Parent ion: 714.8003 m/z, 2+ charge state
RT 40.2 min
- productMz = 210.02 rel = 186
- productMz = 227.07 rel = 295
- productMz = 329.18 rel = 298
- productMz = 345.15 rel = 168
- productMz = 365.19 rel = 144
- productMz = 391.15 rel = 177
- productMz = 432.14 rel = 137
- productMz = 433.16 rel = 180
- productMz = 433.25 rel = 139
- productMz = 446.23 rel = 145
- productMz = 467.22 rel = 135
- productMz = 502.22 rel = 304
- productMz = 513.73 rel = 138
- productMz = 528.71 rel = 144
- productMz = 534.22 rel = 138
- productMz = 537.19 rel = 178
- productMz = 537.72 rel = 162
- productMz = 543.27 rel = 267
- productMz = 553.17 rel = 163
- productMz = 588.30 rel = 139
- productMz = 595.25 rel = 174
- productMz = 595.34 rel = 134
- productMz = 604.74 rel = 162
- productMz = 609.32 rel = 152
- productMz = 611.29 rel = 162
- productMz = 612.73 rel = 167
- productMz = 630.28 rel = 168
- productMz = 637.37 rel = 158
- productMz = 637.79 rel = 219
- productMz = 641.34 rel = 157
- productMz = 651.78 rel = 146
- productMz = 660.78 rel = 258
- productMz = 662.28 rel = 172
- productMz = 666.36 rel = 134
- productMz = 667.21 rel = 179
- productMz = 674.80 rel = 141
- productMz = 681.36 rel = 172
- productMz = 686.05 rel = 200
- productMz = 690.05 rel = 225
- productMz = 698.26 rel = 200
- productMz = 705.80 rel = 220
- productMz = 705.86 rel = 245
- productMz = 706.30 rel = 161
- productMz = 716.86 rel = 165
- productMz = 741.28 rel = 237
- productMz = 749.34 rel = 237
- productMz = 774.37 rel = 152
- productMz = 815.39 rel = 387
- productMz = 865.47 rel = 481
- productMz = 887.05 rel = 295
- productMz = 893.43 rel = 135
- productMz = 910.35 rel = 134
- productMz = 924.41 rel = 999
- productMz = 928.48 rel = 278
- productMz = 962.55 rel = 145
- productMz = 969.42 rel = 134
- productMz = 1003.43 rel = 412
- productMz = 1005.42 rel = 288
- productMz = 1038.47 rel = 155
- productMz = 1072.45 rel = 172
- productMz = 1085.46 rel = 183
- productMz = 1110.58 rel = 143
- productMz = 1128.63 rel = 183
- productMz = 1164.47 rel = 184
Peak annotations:
227.07  b2-NH3
705.80  precursor-H2O++
706.30  precursor-NH3++
924.41  y7
1038.47  y8
Proposed sequence: QDFNPC[Carbamidomethyl]EYDLK (confidence 60%)
Observed mass: 1427.586 Da

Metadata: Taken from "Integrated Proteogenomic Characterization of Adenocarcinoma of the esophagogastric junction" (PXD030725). The sample under study is from Homo sapiens. Experimental condition: material: esophagogastric junction tissue. The protease here was trypsin. Tandem mass spectra were obtained on autoflex.